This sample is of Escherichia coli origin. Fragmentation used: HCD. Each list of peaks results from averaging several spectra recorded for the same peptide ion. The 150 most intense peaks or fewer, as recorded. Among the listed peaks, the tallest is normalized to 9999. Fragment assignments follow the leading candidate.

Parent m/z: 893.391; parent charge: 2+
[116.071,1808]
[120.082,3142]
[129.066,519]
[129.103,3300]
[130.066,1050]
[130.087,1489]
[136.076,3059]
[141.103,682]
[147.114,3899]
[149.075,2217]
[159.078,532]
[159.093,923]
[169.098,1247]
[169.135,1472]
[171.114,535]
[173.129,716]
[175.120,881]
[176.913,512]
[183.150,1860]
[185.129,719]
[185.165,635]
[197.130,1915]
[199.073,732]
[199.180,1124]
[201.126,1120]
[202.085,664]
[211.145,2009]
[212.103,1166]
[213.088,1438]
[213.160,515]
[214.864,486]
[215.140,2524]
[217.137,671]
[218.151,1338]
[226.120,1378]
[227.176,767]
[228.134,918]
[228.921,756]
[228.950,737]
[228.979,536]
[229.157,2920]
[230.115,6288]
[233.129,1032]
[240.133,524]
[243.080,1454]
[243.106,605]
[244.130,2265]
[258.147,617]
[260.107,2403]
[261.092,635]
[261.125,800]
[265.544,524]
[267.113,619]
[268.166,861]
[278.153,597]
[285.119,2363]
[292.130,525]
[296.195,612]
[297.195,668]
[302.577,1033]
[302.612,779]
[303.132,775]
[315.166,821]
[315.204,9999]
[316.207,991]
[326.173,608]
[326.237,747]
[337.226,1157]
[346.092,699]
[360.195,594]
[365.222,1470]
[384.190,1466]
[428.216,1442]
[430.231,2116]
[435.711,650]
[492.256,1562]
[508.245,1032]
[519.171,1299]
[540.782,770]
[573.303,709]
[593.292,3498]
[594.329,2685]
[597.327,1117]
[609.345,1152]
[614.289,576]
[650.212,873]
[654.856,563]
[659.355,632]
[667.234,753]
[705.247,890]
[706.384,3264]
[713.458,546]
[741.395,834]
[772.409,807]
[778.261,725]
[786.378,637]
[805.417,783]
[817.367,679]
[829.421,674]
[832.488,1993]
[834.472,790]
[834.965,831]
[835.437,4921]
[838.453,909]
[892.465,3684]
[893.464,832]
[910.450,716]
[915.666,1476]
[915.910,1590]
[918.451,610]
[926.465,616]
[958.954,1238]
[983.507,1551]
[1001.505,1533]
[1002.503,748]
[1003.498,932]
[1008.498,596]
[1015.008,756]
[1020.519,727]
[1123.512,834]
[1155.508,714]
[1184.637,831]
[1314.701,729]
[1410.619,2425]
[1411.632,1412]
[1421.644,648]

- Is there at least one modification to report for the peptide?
  Yes, namely carbamidomethylation on C3 and carbamidomethylation on C6.

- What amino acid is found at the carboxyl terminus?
  Lysine (K)

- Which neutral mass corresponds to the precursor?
  Mass (neutral) 1784.767 Da, computed as (m/z − 1.00728) × 2.

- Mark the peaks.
  - 147.114: y1
- 218.151: y2
- 315.204: y3
- 430.231: y4
- 593.292: y5
- 706.384: y6
- 1020.519: y8
- 260.107: b2
- 129.103: y1-H2O
- 130.087: y1-NH3
- 201.126: y2-NH3
- 297.195: y3-H2O
- 1003.498: y8-NH3
- 243.080: b2-NH3
- 136.076: Imm-Y
- 159.093: Imm-W
- 316.207: y3 iso1

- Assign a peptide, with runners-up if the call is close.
  MQC[Carbamidomethyl]SVC[Carbamidomethyl]QWIYDPAK - confident, 99%